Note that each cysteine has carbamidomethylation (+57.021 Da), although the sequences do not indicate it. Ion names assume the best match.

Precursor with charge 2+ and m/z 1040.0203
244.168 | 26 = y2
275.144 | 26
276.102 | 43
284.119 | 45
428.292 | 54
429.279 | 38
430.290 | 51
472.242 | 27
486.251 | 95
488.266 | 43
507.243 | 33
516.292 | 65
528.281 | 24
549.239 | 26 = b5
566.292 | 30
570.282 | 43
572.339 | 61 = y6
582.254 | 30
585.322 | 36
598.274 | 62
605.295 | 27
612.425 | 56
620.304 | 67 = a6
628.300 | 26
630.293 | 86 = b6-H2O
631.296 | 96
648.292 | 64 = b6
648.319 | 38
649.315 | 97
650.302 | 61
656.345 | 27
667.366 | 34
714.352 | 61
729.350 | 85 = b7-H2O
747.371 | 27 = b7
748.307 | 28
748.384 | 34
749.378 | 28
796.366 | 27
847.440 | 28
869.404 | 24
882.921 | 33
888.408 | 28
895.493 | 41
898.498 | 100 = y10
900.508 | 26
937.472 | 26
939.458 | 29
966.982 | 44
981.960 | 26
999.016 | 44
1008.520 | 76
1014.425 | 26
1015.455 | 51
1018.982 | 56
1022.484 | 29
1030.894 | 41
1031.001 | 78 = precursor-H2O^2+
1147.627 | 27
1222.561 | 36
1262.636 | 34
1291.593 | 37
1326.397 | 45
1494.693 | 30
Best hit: ATTM(+15.99)QVVADTFPAGTLSGAPK
How sure: 90%
Mods: oxidation on M4; Formula: C90H147N23O31S; Theoretical neutral mass: 2078.0354 Da; Bond coverage: 6 of 20; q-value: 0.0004

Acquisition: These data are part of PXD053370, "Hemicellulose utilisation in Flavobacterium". The sample material stems from Flavobacterium sp. F52. The sample: material: whole cells; medium: minimal A medium with glucose. Enzyme: trypsin. Data were collected on Orbitrap Fusion.